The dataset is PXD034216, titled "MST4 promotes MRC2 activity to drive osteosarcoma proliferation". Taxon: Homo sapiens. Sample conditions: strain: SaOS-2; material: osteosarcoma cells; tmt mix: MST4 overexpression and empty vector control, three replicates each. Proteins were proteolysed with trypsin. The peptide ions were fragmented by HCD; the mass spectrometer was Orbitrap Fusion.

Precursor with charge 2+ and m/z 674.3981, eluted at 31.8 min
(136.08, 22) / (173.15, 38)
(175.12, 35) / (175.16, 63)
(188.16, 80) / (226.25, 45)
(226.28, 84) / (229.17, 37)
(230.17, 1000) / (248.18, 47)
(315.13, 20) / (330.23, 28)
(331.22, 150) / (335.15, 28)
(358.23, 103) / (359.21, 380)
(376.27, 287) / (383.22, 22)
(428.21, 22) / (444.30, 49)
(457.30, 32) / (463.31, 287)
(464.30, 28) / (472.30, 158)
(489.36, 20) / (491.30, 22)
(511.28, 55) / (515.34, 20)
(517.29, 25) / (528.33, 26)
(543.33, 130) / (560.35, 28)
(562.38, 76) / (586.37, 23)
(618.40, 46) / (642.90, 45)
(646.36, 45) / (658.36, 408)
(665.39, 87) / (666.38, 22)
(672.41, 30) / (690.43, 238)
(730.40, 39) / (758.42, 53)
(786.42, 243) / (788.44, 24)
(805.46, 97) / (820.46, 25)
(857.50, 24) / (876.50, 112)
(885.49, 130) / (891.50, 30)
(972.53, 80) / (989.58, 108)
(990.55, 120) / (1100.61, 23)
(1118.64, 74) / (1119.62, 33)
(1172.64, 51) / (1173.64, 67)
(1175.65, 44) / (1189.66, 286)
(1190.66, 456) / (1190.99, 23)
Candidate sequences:
* [TMT6plex]-ELAN[Deamidated]QVSK[TMT6plex], probability 0.99
Modified residues: a TMT 6/10/11-plex tag on the N-terminus, deamidation on N4 and a TMT 6/10/11-plex tag on K8; Calculated mass: 1346.7811 Da; Precursor error: +0.4 ppm; Cleavages seen: 7 of 7; From protein: Nucleolar RNA helicase 2 (DDX21, Q9NR30); Location: 271-278; Stretches of unproven order: none
Fragment annotation:
376.27	y1
463.31	y2
562.38	y3
690.43	y4
805.46	y5
876.50	y6
989.58	y7
359.21	b1
472.30	b2
543.33	b3
658.36	b4
786.42	b5
885.49	b6
972.53	b7
788.44	y5-NH3
331.22	a1
444.30	a2
515.34	a3
758.42	a5
665.39	prec-H2O²⁺
315.13	AN[Deamidated]Q internal
428.21	LAN[Deamidated]Q internal
230.17	tag ion